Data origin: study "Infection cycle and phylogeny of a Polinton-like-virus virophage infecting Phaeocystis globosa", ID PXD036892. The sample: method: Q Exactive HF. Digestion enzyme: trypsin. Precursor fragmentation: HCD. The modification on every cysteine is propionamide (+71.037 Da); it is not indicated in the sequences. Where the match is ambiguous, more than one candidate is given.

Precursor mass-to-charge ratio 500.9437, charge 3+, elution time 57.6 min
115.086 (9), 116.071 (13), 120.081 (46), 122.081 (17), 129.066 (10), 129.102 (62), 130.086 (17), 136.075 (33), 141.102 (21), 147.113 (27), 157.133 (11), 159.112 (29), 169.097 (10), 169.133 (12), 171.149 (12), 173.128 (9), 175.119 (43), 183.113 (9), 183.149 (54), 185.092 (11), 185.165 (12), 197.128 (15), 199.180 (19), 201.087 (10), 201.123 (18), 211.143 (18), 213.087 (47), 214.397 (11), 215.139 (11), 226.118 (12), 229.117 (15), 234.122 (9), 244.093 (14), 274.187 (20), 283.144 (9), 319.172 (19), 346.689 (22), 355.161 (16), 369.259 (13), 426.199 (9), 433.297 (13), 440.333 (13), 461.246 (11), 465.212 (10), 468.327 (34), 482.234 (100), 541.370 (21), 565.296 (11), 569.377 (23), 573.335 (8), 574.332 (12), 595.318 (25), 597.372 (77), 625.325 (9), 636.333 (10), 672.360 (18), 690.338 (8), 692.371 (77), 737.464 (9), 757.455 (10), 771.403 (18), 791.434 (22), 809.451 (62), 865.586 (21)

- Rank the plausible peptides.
  RVLVEPDPIYGSR
Probability correct: 99%

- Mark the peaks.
  175.119,y(1)
319.172,y(3)
482.234,y(4)
595.318,y(5)
692.371,y(6)
346.689,y(6)^2
369.259,b(3)
468.327,b(4)
597.372,b(5)
809.451,b(7)
465.212,y(4)-NH3
120.081,b(2)-NH3^2
791.434,b(7)-H2O
440.333,a(4)
569.377,a(5)
183.149,int. PI-CO
185.092,int. PD-CO
201.123,int. VE-CO
211.143,int. PI
213.087,int. PD
229.117,int. VE
136.075,imm(Y)